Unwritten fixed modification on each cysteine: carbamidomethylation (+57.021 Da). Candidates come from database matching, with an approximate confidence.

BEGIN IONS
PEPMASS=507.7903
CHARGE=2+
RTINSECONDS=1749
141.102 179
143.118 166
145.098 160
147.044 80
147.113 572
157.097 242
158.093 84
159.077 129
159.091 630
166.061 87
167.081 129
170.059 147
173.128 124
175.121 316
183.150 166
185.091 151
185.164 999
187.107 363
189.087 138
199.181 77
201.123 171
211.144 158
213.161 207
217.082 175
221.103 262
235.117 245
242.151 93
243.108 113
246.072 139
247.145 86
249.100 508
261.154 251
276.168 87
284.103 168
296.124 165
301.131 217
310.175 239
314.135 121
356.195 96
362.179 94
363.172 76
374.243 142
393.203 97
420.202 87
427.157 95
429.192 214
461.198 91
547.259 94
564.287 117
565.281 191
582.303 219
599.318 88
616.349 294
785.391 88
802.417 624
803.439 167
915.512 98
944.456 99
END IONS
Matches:
* VLWNQLNK (very strong)
Theoretical neutral mass: 1013.5658 Da | Mass error: +0.2 ppm | Matched intensity: 39% | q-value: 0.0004 | Protein: Protein DOP1B (DOP1B, Q9Y3R5) | Protein positions: 879-886 | Measured neutral mass: 1013.566 Da
Peak labels: 185.16 = a2; 159.09 = imm. W; 802.42 = y6; 147.11 = y1; 616.35 = y5; 261.15 = y2; 429.19 = WNQ internal; 213.16 = b2; 374.24 = y3; 915.51 = y7; 393.20 = y6-NH3^2; 356.20 = NQL internal; 599.32 = y5-NH3; 785.39 = y6-NH3

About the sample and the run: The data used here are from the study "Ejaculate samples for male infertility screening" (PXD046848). Source species: Homo sapiens. Sample details: material: whole ejaculate; clinical group: healthy normozoospermic fertile. The digestion used trypsin. Instrument used: Q Exactive HF.